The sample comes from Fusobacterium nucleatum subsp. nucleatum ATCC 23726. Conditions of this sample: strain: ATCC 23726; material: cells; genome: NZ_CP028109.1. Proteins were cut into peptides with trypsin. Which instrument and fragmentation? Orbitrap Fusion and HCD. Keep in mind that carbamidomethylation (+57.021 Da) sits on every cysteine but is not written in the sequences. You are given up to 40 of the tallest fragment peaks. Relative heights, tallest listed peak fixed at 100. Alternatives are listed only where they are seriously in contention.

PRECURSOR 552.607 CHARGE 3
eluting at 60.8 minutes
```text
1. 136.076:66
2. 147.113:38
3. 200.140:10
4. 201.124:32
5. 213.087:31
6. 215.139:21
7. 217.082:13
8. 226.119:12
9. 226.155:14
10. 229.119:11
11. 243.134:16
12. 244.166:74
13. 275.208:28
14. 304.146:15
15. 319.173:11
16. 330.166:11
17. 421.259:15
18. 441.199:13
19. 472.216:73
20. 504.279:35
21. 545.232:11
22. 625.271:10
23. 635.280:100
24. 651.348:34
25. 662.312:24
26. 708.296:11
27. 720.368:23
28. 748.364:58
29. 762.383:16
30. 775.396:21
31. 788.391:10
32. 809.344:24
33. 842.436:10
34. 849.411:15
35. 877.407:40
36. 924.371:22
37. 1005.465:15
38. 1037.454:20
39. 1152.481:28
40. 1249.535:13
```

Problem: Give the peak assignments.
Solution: {"y1": 147.113, "y2": 275.208, "y5": 504.279, "y6": 651.348, "b4": 472.216, "b5": 635.280, "b6": 748.364, "b7": 877.407, "b8": 1005.465, "y7-NH3": 762.383, "a6": 720.368, "a7": 849.411, "internal LE-CO": 215.139, "internal LE": 243.134, "immonium Y": 136.076}

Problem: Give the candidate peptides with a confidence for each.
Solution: AREDYLEQFGGDKK (99%)

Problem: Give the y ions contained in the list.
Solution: y1, y2, y5 and y6.

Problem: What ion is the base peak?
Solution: m/z 635.280 = b5; the first 5 residues (AREDY), charge 1+.

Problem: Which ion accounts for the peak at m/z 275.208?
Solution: The peak at m/z 275.208 is y2: the last 2 residues (KK), charge 1+.